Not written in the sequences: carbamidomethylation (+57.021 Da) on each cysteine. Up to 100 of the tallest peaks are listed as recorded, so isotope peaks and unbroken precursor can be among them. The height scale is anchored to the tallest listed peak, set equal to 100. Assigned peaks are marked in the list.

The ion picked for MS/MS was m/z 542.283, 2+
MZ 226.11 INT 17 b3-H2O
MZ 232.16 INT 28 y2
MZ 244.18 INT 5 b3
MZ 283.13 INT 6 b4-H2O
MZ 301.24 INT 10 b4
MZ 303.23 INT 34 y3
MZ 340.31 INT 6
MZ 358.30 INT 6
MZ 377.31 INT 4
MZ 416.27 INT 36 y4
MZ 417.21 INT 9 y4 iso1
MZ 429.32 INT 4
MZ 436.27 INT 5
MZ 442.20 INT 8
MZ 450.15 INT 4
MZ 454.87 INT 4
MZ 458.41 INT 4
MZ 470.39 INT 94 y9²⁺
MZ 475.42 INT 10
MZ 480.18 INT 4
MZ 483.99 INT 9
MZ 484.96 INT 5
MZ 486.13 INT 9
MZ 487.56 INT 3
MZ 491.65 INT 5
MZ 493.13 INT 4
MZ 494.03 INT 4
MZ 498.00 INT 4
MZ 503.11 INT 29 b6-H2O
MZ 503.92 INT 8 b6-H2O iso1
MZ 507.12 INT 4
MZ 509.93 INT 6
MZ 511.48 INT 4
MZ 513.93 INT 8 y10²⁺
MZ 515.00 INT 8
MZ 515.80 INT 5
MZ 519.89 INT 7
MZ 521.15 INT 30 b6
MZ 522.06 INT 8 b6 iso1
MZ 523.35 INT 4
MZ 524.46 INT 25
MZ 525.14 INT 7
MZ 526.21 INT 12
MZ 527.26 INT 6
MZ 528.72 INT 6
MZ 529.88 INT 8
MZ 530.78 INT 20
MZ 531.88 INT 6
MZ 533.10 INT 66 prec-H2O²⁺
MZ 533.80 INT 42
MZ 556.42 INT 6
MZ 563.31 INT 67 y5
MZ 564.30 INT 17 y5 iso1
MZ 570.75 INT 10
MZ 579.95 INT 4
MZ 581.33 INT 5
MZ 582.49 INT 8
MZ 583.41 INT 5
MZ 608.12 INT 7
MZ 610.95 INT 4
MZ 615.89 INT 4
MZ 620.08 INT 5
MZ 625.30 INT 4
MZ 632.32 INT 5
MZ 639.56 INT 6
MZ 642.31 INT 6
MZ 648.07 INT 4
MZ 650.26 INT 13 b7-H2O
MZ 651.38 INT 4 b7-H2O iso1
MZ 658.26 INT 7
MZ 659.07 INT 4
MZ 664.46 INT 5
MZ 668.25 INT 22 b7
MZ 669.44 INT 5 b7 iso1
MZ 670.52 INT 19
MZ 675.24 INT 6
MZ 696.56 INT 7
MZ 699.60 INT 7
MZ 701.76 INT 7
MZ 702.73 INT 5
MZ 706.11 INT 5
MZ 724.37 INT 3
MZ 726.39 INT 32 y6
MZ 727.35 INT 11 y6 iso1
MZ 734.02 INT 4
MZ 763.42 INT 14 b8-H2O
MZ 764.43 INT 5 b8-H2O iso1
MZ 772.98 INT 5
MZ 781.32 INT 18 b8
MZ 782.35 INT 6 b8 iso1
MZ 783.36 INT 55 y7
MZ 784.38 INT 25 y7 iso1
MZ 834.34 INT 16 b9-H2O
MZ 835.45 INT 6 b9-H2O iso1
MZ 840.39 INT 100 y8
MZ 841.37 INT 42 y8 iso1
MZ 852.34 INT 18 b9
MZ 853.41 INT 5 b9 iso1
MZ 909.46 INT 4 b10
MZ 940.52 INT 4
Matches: {"GSVGGYFLAGR": 0.99}
Molecular formula: C49H74N14O14
Calculated monoisotopic mass: 1082.5509 Da
Explained intensity: 66%
Cleavages seen: 10 of 10
Precursor neutral mass: 1082.551 Da
Residues whose order the peaks leave open: none

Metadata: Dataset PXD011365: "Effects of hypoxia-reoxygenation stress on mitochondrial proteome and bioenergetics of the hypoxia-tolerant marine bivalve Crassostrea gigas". The specimen is from Magallana gigas. Sample details: material: gill mitochondria; extract: phosphoprotein-enriched mitochondrial proteins. Digestion was done with trypsin. Fragments were measured at unit resolution, so match them within 0.5 m/z.